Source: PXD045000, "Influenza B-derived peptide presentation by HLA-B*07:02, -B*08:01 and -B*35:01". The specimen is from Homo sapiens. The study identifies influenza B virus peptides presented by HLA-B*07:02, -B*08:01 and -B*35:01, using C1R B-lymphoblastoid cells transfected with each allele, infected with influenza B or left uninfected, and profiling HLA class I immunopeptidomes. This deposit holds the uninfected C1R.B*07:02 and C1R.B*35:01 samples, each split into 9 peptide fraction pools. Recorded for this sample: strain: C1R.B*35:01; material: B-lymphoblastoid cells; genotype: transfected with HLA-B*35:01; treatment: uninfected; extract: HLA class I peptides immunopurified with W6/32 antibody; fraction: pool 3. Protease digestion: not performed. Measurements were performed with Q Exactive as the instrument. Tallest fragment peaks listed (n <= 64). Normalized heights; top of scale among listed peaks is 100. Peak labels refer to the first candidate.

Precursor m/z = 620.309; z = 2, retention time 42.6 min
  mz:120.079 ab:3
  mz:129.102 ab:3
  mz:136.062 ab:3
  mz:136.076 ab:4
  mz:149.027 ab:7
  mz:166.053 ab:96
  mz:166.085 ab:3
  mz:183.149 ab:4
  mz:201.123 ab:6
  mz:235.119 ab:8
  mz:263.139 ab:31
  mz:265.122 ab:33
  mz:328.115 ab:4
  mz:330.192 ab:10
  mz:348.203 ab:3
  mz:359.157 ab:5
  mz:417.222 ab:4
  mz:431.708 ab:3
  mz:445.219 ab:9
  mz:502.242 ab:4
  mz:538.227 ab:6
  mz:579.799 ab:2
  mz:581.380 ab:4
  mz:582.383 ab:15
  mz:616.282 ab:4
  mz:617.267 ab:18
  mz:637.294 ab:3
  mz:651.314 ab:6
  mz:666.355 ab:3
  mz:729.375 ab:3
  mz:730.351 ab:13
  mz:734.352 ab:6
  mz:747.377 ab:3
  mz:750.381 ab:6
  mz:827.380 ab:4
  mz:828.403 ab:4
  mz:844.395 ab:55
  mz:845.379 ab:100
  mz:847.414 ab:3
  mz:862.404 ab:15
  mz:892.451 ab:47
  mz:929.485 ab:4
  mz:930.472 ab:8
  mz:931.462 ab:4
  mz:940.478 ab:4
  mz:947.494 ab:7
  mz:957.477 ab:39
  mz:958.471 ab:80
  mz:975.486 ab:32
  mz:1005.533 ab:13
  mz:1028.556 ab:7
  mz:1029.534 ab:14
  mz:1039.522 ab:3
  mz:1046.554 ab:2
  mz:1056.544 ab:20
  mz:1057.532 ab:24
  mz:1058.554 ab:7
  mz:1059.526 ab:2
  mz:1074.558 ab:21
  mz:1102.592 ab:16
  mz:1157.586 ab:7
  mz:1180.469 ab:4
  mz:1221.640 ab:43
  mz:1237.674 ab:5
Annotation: 166.05 -> y1; 265.12 -> y2; 747.38 -> b7; 862.40 -> b8; 431.71 -> b8²⁺; 975.49 -> b9; 1074.56 -> b10; 201.12 -> y2-CH4SO; 445.22 -> b4-NH3; 502.24 -> b5-NH3; 616.28 -> b6-H2O; 617.27 -> b6-NH3; 730.35 -> b7-NH3; 844.40 -> b8-H2O; 845.38 -> b8-NH3; 957.48 -> b9-H2O; 958.47 -> b9-NH3; 1056.54 -> b10-H2O; 1057.53 -> b10-NH3; 947.49 -> a9
Call: QPVHGDLDLVM[Oxidation] (prob. 0.65); alternatively QPVHGDIDLVM[Oxidation] (prob. 0.25)
Leucine and isoleucine cannot be told apart here.
Precursor neutral mass: 1238.603 Da